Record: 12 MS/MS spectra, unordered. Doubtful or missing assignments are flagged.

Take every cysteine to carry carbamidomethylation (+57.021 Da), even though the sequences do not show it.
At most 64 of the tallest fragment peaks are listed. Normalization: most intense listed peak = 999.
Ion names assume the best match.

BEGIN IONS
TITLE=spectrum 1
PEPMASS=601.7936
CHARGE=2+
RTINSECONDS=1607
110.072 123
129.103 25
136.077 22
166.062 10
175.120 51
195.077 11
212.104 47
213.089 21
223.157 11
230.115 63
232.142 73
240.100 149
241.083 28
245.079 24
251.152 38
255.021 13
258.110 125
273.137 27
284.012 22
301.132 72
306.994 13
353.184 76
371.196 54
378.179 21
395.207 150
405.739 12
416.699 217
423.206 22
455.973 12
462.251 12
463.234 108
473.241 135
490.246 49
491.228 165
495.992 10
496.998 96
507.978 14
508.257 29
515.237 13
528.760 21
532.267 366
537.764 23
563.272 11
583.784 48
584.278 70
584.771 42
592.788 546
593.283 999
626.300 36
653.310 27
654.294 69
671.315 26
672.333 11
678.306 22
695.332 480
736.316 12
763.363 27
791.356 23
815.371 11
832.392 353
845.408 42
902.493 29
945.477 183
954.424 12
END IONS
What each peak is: 593.283 (p-NH3 2+) | 592.788 (p-H2O 2+) | 695.332 (y5) | 532.267 (y4) | 832.392 (y6) | 416.699 (y6 2+) | 945.477 (y7) | 491.228 (b4-NH3) | 395.207 (y3) | 240.100 (b2-H2O) | 473.241 (y7 2+) | 258.110 (b2) | 110.072 (imm(H)) | 353.184 (b3-H2O) | 232.142 (y2) | 301.132 (internal HY) | 654.294 (b5-NH3) | 230.115 (a2) | 371.196 (b3) | 175.120 (y1) | 490.246 (b4-H2O) | 251.152 (internal IH) | 508.257 (b4) | 241.083 (b2-NH3) | 653.310 (b5-H2O) | 273.137 (internal HY-CO) | 671.315 (b5) | 791.356 (b6-NH3) | 537.764 (y8 2+) | 678.306 (y5-NH3) | 136.077 (imm(Y)) | 378.179 (y3-NH3) | 528.760 (y8-H2O 2+) | 515.237 (y4-NH3) | 954.424 (b7-NH3) | 223.157 (internal IH-CO) | 815.371 (y6-NH3)
Ranked matches: {"QEIHYHYGR": "99%"}

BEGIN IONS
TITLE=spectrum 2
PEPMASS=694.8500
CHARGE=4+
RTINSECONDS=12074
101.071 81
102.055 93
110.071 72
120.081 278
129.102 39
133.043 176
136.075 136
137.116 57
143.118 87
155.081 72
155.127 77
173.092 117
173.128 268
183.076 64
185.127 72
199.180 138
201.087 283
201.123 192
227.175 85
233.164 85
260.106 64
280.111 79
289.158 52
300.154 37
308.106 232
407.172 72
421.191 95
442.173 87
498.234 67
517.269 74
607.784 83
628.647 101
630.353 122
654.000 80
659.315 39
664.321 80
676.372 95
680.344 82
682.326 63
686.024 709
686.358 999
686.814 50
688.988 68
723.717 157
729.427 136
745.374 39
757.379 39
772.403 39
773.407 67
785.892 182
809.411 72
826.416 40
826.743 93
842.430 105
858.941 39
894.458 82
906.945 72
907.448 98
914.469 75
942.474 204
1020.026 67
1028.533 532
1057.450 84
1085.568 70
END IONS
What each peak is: 686.358 (y19 3+ M+1) | 686.024 (y19 3+) | 1028.533 (y19 2+) | 201.087 (b2) | 120.081 (imm(F)) | 942.474 (y17-H2O 2+) | 133.043 (imm(C(cam))) | 723.717 (y20 3+) | 729.427 (y7) | 630.353 (y6) | 173.092 (a2) | 421.191 (internal CFI) | 102.055 (a1) | 442.173 (b4-H2O) | 101.071 (imm(Q)) | 517.269 (y5) | 407.172 (internal VCF) | 110.071 (imm(H)) | 1020.026 (y19-NH3 2+) | 183.076 (b2-H2O) | 289.158 (y3) | 300.154 (b3)
Ranked matches: {"EAVCFIPGEGHTLQEHQIVLVEGGR picked at isotope +1": "80%"}

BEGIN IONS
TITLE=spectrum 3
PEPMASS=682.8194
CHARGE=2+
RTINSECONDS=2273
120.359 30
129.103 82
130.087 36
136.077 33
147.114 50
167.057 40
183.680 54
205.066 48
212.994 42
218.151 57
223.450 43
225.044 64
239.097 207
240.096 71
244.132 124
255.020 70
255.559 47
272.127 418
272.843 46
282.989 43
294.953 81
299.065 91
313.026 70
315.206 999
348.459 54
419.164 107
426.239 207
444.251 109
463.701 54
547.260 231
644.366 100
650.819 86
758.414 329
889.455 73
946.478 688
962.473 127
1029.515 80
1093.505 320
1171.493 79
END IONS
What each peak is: 315.206 (y3) | 946.478 (y9) | 272.127 (b3) | 758.414 (y7) | 1093.505 (y10) | 547.260 (y10 2+) | 426.239 (y4-H2O) | 244.132 (a3) | 444.251 (y4) | 419.164 (b4) | 644.366 (y6) | 650.819 (p-CH4SO 2+) | 129.103 (y1-H2O) | 1029.515 (y10-CH4SO) | 889.455 (y8) | 218.151 (y2) | 147.114 (y1) | 205.066 (internal M(ox)G) | 130.087 (y1-NH3)
Ranked matches: {"DGVM(ox)GMNSIEPAK": "98%"}

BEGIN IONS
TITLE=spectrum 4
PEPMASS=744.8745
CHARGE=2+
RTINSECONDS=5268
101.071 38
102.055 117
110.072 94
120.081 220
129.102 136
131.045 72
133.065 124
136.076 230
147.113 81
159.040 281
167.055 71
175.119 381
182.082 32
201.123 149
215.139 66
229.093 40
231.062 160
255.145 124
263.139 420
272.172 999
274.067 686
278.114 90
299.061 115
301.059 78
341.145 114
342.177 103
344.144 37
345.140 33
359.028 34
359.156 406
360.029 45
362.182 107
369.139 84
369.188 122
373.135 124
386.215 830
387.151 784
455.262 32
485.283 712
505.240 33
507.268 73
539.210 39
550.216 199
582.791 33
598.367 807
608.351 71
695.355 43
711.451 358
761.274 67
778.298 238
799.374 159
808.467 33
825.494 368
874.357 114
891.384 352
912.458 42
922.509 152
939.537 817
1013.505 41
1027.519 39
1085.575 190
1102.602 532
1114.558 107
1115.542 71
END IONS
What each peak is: 272.172 (y2) | 386.215 (y3) | 939.537 (y8) | 598.367 (y5) | 387.151 (b3) | 485.283 (y4) | 274.067 (b2) | 1102.602 (y9) | 359.156 (a3) | 175.119 (y1) | 825.494 (y7) | 711.451 (y6) | 891.384 (b7) | 159.040 (b1) | 778.298 (b6) | 136.076 (imm(Y)) | 550.216 (b4) | 1085.575 (y9-NH3) | 922.509 (y8-NH3) | 255.145 (y2-NH3) | 369.188 (y3-NH3) | 874.357 (b7-NH3) | 342.177 (internal NNL) | 278.114 (internal YN) | 369.139 (b3-H2O) | 131.045 (a1) | 608.351 (y10 2+) | 761.274 (b6-NH3) | 229.093 (internal NN) | 505.240 (internal LYNN) | 808.467 (y7-NH3) | 455.262 (internal NNLI)
Ranked matches: {"(carb)-DDLYNNLIVNPR": "99%"}

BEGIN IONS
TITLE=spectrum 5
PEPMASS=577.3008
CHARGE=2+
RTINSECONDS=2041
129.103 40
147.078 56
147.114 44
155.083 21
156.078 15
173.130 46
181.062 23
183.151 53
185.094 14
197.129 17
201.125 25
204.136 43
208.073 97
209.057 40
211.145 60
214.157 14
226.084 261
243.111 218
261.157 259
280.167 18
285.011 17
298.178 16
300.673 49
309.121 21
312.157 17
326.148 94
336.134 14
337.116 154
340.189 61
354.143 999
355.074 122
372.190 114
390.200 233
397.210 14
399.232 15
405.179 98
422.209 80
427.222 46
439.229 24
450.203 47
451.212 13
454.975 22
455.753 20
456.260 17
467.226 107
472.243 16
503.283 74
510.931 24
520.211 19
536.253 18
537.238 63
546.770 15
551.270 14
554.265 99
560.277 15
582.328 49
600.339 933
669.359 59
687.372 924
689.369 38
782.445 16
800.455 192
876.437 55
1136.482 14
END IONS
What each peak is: 354.143 (b3) | 600.339 (y6) | 687.372 (y7) | 226.084 (b2) | 261.157 (y3) | 390.200 (y4) | 243.111 (internal NQ) | 800.455 (y8) | 337.116 (b3-NH3) | 372.190 (y4-H2O) | 467.226 (b4) | 554.265 (b5) | 208.073 (b2-H2O) | 326.148 (a3) | 503.283 (y5) | 537.238 (b5-NH3) | 340.189 (internal PLE) | 211.145 (internal PL) | 669.359 (y7-H2O) | 183.151 (internal PL-CO) | 300.673 (y6 2+) | 582.328 (y6-H2O) | 450.203 (b4-NH3) | 427.222 (internal SPLE) | 173.130 (internal LS-CO) | 147.114 (y1) | 204.136 (y2) | 129.103 (y1-H2O) | 209.057 (b2-NH3) | 201.125 (internal LS) | 455.753 (y9-H2O 2+) | 536.253 (b5-H2O) | 280.167 (internal LSP-H2O) | 782.445 (y8-H2O) | 298.178 (internal LSP) | 336.134 (b3-H2O) | 397.210 (internal PLEG) | 185.094 (internal SP)
Ranked matches: {"(pyro)-QNQLSPLEGGK": "99%"}

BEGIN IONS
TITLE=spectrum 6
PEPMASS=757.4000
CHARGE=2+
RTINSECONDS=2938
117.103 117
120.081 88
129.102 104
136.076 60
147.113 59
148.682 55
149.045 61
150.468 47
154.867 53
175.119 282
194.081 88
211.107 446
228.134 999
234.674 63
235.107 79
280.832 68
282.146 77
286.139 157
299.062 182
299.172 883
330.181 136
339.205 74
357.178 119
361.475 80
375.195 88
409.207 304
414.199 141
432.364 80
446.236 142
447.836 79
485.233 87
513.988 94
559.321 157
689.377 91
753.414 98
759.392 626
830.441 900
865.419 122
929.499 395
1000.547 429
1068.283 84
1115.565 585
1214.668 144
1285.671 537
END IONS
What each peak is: 228.134 (b2) | 830.441 (y8) | 299.172 (b3) | 759.392 (y7) | 1115.565 (y11) | 1285.671 (y13) | 211.107 (b2-NH3) | 1000.547 (y10) | 929.499 (y9) | 175.119 (y1) | 559.321 (y5) | 286.139 (internal AVD) | 446.236 (y4) | 414.199 (internal QAVD) | 357.178 (internal AVDA) | 375.195 (y3) | 282.146 (b3-NH3)
Ranked matches: {"VQAVDAVAAELAAER picked at isotope +1": "90%"}

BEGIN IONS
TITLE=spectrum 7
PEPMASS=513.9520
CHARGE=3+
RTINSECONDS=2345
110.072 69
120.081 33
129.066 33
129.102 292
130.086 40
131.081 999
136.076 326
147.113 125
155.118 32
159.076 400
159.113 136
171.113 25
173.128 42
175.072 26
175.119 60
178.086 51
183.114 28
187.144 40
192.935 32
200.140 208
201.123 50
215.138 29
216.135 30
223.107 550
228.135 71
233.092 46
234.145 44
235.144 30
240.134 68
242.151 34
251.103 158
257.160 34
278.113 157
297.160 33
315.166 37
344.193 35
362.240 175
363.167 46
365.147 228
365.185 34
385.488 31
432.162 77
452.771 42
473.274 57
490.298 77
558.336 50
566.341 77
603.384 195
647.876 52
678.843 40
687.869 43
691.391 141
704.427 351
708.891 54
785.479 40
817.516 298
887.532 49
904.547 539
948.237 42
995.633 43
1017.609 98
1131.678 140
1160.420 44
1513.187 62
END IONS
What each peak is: 131.081 (a2) | 223.107 (internal SY-CO) | 904.547 (y8) | 159.076 (b2) | 704.427 (y6) | 136.076 (imm(Y)) | 817.516 (y7) | 129.102 (y1-H2O) | 365.147 (internal SYN) | 200.140 (internal NL-CO) | 603.384 (y5) | 362.240 (y3) | 251.103 (internal SY) | 278.113 (internal YN) | 691.391 (y12 2+) | 1131.678 (y10) | 147.113 (y1) | 566.341 (y10 2+) | 490.298 (y4) | 228.135 (internal NL) | 473.274 (y4-NH3) | 647.876 (y11 2+) | 201.123 (internal LS) | 233.092 (internal SY-H2O) | 234.145 (y2) | 173.128 (internal LS-CO) | 452.771 (y8 2+) | 187.144 (internal LT-CO) | 130.086 (y1-NH3) | 315.166 (internal NLS) | 344.193 (internal QKS) | 257.160 (internal QK) | 242.151 (internal LQ) | 216.135 (y2-H2O) | 215.138 (internal LT) | 183.114 (internal LS-H2O)
Ranked matches: {"SASYNLSLTLQKSK": "99%"}

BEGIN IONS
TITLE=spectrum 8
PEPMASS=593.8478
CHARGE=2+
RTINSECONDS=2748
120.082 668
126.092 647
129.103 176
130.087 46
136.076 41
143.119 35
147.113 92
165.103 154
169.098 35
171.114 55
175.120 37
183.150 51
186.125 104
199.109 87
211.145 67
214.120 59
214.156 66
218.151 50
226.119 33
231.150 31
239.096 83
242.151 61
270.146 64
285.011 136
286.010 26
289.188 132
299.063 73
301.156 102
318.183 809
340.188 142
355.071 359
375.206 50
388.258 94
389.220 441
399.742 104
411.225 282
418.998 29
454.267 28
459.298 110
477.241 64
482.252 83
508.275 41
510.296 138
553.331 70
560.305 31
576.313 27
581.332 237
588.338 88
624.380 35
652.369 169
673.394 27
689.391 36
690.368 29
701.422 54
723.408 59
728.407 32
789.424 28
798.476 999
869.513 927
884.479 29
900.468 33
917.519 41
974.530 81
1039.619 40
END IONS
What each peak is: 798.476 (y8) | 869.513 (y9) | 318.183 (b2) | 120.082 (imm(F)) | 389.220 (b3) | 411.225 (internal APLE) | 581.332 (internal PLEAVA) | 129.103 (y1-H2O) | 340.188 (internal PLE) | 510.296 (internal PLEAV) | 289.188 (y3) | 459.298 (y5) | 399.742 (y8 2+) | 301.156 (b2-NH3) | 388.258 (y4) | 147.113 (y1) | 588.338 (y6) | 211.145 (internal PL) | 242.151 (internal AVA) | 171.114 (internal AV) | 701.422 (y7) | 183.150 (internal PL-CO) | 218.151 (y2) | 130.087 (y1-NH3) | 143.119 (internal AV-CO) | 169.098 (internal AP) | 728.407 (b6)
Ranked matches: {"(ac)-FKAPLEAVAAK": "85%", "FK(ac)APLEAVAAK": "15%"}
The fragments leave the site open.

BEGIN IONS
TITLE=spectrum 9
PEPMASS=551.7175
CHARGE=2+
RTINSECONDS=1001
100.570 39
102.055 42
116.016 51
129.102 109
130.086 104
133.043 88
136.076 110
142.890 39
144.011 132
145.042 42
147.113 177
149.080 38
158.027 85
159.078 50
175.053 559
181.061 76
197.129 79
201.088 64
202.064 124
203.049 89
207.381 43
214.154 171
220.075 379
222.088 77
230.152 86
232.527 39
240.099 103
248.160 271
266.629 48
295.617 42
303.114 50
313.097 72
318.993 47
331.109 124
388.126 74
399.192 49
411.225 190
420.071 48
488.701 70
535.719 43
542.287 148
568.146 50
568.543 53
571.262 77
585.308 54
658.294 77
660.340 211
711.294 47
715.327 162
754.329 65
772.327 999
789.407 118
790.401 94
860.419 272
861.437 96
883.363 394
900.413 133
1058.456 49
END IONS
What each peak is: 772.327 (y7) | 175.053 (a1) | 883.363 (y8-NH3) | 248.160 (y2) | 411.225 (y3) | 147.113 (y1) | 331.109 (b2) | 136.076 (imm(Y)) | 129.102 (y1-H2O) | 130.086 (y1-NH3) | 203.049 (b1) | 133.043 (imm(C(cam))) | 230.152 (y2-H2O) | 571.262 (y4) | 658.294 (y5) | 388.126 (b3) | 313.097 (b2-H2O) | 754.329 (y7-H2O) | 303.114 (a2)
Ranked matches: {"(ac)-CQGGSCYTK": "99%"}

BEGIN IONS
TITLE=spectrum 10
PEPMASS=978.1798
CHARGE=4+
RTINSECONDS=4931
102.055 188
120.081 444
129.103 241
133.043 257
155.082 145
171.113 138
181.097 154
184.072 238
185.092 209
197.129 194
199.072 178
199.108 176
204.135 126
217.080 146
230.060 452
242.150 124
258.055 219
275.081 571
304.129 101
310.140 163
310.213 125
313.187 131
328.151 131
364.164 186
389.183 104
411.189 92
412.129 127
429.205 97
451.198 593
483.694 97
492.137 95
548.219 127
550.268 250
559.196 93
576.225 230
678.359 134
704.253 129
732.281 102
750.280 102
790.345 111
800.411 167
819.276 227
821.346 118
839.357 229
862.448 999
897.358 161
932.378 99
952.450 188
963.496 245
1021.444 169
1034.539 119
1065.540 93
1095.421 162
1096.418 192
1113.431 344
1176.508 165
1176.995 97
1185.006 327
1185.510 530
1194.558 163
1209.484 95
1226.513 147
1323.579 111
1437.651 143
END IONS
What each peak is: 862.448 (y8) | 451.198 (y4) | 275.081 (b2) | 1185.510 (y21 2+ M+1) | 120.081 (imm(F)) | 1113.431 (b10) | 1185.006 (y21 2+) | 133.043 (a1) | 550.268 (y5) | 963.496 (y9) | 129.103 (y1-H2O) | 576.225 (b5) | 258.055 (b2-NH3) | 185.092 (internal PS) | 1096.418 (b10-NH3) | 102.055 (imm(E)) | 364.164 (y3) | 199.072 (internal SE-H2O) | 199.108 (internal TP) | 1021.444 (y18 2+) | 1176.508 (y21-NH3 2+) | 1194.558 (y11) | 310.140 (internal PTE-H2O) | 1095.421 (b10-H2O) | 897.358 (b8) | 181.097 (internal TP-H2O) | 1226.513 (b11) | 217.080 (internal SE) | 155.082 (internal PG) | 1437.651 (y13) | 171.113 (internal TP-CO) | 678.359 (y6) | 313.187 (internal PSK) | 328.151 (internal PTE) | 704.253 (internal PTETCD) | 412.129 (b4-NH3) | 204.135 (y2) | 1034.539 (y10) | 790.345 (y21 3+) | 389.183 (internal PGFS) | 732.281 (b7-H2O) | 750.280 (b7) | 1209.484 (b11-NH3) | 492.137 (internal TCDD) | 559.196 (b5-NH3)
Ranked matches: {"CNPGFSSFSEIITTPTETCDDINECATPSKVSCGK": "99%"}

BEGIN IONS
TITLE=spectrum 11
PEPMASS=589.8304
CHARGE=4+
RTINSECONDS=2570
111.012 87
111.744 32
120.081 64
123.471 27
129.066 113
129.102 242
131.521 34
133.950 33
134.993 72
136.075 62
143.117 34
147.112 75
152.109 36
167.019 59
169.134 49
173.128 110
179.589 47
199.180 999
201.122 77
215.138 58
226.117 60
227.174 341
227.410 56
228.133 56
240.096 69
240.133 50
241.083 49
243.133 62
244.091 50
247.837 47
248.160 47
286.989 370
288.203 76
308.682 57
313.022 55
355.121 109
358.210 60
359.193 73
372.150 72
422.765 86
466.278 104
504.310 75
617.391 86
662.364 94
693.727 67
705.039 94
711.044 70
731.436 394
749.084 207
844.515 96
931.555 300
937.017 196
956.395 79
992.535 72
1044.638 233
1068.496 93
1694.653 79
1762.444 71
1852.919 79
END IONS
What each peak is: 199.180 (a2) | 731.436 (y6) | 227.174 (b2) | 931.555 (y8) | 129.102 (y1-H2O) | 1044.638 (y9) | 937.017 (y16 2+) | 173.128 (internal LS-CO) | 466.278 (y8 2+) | 844.515 (y7) | 617.391 (y5) | 422.765 (y7 2+) | 201.122 (internal LS) | 147.112 (y1) | 504.310 (y4) | 359.193 (y3-NH3) | 992.535 (y17-NH3 2+) | 372.150 (internal QDQ) | 243.133 (internal LE) | 358.210 (y3-H2O) | 215.138 (internal TL) | 228.133 (internal LN) | 244.091 (internal QD) | 248.160 (y2)
Ranked matches: {"ILEQDQQDKTLLSLNLKQTK": "99%"}

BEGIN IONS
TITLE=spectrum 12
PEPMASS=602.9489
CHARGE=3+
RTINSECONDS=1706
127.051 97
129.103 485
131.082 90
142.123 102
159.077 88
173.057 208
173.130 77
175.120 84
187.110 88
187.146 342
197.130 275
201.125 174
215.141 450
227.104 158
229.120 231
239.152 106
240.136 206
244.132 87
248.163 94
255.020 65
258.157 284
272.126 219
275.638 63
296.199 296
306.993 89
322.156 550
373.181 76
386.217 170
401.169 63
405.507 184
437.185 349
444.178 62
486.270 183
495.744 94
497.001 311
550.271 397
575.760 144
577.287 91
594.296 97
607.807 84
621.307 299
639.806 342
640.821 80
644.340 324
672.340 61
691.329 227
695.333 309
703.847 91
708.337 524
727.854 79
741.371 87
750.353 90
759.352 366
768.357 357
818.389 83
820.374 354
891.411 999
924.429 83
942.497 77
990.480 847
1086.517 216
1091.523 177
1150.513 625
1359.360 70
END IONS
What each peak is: 1150.513 (y10) | 322.156 (y2) | 708.337 (y6) | 550.271 (y4) | 759.352 (y13-H2O 2+) | 768.357 (y13 2+) | 437.185 (y3) | 639.806 (y11 2+) | 644.340 (y6-CH4SO) | 621.307 (y5) | 258.157 (y2-CH4SO) | 272.126 (b3) | 1086.517 (y10-CH4SO) | 173.057 (b2) | 486.270 (y4-CH4SO) | 575.760 (y10 2+) | 244.132 (a3) | 175.120 (y1) | 607.807 (y11-CH4SO 2+) | 275.638 (y4 2+) | 401.169 (b4)
Ranked matches: {"GDVEQKPESESALDM(ox)R": "99%"}

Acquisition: The sample material stems from Homo sapiens. The peptides result from digestion with trypsin. Ions fragmented via HCD.